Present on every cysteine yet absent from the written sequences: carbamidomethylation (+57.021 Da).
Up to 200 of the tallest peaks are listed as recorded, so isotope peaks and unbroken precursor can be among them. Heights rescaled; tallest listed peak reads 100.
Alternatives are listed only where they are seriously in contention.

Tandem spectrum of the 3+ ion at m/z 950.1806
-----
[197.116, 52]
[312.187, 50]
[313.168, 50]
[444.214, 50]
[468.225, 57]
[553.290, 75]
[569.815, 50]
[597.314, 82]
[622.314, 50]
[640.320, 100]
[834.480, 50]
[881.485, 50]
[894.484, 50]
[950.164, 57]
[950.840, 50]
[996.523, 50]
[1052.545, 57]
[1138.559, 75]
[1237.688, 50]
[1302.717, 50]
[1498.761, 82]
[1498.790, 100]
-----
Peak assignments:
ion	m/z
y5	597.314
y14	1498.790
b5	553.290
b6 +S	640.320
b8 +LQ	881.485
b11 +DAA	1138.559
b6-H2O	622.314
a3	312.187
precursor^3	950.164
Hits: {"IPENVSLQDAAVLPVSYGTAILAVDHR": "low, 60%"}

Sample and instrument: The material is from Mus musculus. Sample conditions: material: kidney. Enzymatic digestion was performed using trypsin. Source instrument: TripleTOF 5600.